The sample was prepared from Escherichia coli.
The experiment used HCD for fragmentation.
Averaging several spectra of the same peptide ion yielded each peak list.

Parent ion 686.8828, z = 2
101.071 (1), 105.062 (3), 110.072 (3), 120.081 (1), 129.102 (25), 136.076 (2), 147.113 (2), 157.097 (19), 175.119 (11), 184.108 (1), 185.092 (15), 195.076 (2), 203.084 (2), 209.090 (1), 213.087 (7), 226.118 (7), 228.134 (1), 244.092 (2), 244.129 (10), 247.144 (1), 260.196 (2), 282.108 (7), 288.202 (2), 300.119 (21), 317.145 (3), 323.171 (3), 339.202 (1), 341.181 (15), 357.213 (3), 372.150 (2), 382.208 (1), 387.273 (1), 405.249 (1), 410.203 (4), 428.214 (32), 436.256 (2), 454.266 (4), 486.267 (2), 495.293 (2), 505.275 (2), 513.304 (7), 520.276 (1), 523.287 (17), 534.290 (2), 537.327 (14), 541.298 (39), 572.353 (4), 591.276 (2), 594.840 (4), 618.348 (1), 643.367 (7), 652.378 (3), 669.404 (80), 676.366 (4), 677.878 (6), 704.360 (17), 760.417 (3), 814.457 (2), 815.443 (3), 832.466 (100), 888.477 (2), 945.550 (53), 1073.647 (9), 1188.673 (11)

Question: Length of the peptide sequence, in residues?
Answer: 12 residues in total.

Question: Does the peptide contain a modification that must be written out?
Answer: Modifications to report: none.

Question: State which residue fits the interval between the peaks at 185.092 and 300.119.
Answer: The gap amounts to 115.027; the matching residue is aspartate (D) at residue mass 115.027.

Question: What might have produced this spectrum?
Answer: SPDKIYPGQVLR
Match probability: 99%

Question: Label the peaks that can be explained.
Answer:
m/z 101.071: Q immonium
m/z 136.076: Y immonium
m/z 157.097: a(2)
m/z 175.119: y(1)
m/z 185.092: b(2)
m/z 213.087: int(PD)
m/z 228.134: int(QV)
m/z 244.129: int(DK)
m/z 282.108: b(3)-18
m/z 288.202: y(2)
m/z 300.119: b(3)
m/z 341.181: int(PDK)
m/z 357.213: int(DKI)
m/z 382.208: int(PGQV)
m/z 387.273: y(3)
m/z 405.249: int(KIY)
m/z 410.203: b(4)-18
m/z 428.214: b(4)
m/z 454.266: int(PDKI)
m/z 495.293: int(PGQVL)
m/z 513.304: a(5)
m/z 520.276: int(DKIY)
m/z 523.287: b(5)-18
m/z 537.327: y(9)(2+)
m/z 541.298: b(5)
m/z 572.353: y(5)
m/z 594.840: y(10)(2+)
m/z 643.367: y(11)(2+)
m/z 652.378: y(6)-17
m/z 669.404: y(6)
m/z 676.366: a(6)
m/z 677.878: p-18(2+)
m/z 704.360: b(6)
m/z 815.443: y(7)-17
m/z 832.466: y(7)
m/z 945.550: y(8)
m/z 1073.647: y(9)
m/z 1188.673: y(10)

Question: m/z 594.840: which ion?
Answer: At m/z 594.840 the ion is y(10)(2+), which denotes the last 10 residues (DKIYPGQVLR), charge 2+.

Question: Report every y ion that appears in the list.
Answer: y1, y2, y3, y5, y6, y7, y8, y9, y10 and y11.

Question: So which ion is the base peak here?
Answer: Peak at m/z 832.466, assigned y(7): the last 7 residues (YPGQVLR), charge 1+.